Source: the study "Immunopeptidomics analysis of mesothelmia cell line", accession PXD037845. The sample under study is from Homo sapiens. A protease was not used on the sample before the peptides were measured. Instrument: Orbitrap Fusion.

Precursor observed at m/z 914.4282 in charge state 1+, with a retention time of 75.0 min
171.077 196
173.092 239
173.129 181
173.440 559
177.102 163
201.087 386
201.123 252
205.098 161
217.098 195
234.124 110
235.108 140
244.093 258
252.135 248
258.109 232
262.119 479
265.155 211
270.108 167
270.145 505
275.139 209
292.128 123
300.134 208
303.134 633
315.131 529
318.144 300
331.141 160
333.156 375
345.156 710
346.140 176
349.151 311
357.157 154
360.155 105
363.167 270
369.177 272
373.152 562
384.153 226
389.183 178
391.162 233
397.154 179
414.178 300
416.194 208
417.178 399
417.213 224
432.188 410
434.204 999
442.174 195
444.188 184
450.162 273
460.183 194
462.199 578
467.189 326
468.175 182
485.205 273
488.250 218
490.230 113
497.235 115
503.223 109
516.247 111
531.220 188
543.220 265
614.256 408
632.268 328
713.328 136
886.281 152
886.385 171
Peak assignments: {"265.16": "y(2) +VF", "201.09": "b(2) +AE", "258.11": "b(3) +G", "315.13": "b(4) +G", "462.20": "b(5) +F", "444.19": "b(5)-H2O", "531.22": "b(6)-H2O", "632.27": "b(7)-H2O", "173.09": "a(2)", "434.20": "a(5)"}
Best hit: AEGGFSTVF (99%)
Chemical formula: C42H59N9O14
Mass error: +3.0 ppm
Matched intensity: 22%
Species: Homo sapiens
Neutral mass: 913.421 Da
Order not shown by the fragments: A1-E2, S6-T7, V8-F9